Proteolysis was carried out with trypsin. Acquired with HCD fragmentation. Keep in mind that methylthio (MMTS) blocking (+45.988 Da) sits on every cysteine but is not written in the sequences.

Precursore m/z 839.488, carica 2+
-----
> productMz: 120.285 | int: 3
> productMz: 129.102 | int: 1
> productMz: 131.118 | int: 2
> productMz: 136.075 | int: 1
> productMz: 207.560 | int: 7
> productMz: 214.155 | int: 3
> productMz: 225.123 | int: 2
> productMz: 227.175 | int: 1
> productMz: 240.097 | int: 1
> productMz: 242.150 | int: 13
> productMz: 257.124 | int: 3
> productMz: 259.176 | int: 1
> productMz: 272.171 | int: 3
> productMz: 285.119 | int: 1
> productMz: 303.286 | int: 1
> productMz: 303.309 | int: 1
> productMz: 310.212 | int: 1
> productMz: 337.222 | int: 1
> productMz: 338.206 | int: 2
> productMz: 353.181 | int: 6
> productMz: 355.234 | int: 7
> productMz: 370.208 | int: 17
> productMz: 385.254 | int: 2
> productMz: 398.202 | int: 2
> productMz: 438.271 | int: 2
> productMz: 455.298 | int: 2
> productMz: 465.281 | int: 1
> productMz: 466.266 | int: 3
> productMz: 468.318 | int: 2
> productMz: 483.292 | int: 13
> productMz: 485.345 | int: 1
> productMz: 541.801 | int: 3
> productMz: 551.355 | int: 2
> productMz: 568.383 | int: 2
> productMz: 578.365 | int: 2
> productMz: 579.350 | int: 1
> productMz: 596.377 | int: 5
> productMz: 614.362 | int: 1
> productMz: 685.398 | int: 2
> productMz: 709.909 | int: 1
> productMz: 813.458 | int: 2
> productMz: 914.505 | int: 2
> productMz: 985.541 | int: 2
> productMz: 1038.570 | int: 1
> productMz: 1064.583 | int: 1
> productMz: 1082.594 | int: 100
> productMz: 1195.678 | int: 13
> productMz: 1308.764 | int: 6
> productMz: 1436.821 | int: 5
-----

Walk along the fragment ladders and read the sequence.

The neutral mass is 1676.961 Da for the 2+ precursor at m/z 839.488.

Stepping through the y ions from the C-terminus, beginning from water plus a proton (19.018):
y2 272.171: +253.153 = a gap that could be P + R
y3 385.254: +113.083 = L/I
y5 614.362: +229.108 = a gap that could be Q + T
y6 685.398: +71.036 = A
y7 813.458: +128.060 = Q
y8 914.505: +101.047 = T
y9 985.541: +71.036 = A
y10 1082.594: +97.053 = P
y11 1195.678: +113.084 = L/I
y12 1308.764: +113.086 = L/I
y13 1436.821: +128.057 = Q
MH+ minus the last y ion: 241.15 = a gap that could be L/I + Q

Here is the b series, read from the N-terminus and starting from a proton (1.007):
b2 242.150: +241.143 = a gap that could be L/I + Q
b3 370.208: +128.058 = Q
b4 483.292: +113.084 = L/I
b5 596.377: +113.085 = L/I

Partial sequence: [241.143]QLLPATQA[229.108]L[253.153]. Leu and Ile weigh the same, so both are written L.

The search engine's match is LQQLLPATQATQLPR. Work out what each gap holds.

241.143 Da is LQ, whose residues add up to 241.143.
229.108 Da is TQ, whose residues add up to 229.106.
253.153 Da is PR, whose residues add up to 253.154.
Whole peptide: calculated 1676.957 Da, measured 1676.961.

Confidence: very high, 99%
Fragment matches: [(214.155, "a2"), (225.123, "b2-NH3"), (227.175, "LL internal"), (242.150, "b2"), (257.124, "QQ internal"), (272.171, "y2"), (353.181, "b3-NH3"), (355.234, "QLL internal"), (370.208, "b3"), (385.254, "y3"), (398.202, "PATQ internal"), (455.298, "a4"), (465.281, "b4-H2O"), (466.266, "b4-NH3"), (483.292, "b4"), (541.801, "y10++"), (568.383, "a5"), (578.365, "b5-H2O"), (579.350, "b5-NH3"), (596.377, "b5"), (614.362, "y5"), (685.398, "y6"), (709.909, "y13-H2O++"), (813.458, "y7"), (914.505, "y8"), (985.541, "y9"), (1064.583, "y10-H2O"), (1082.594, "y10"), (1195.678, "y11"), (1308.764, "y12"), (1436.821, "y13")]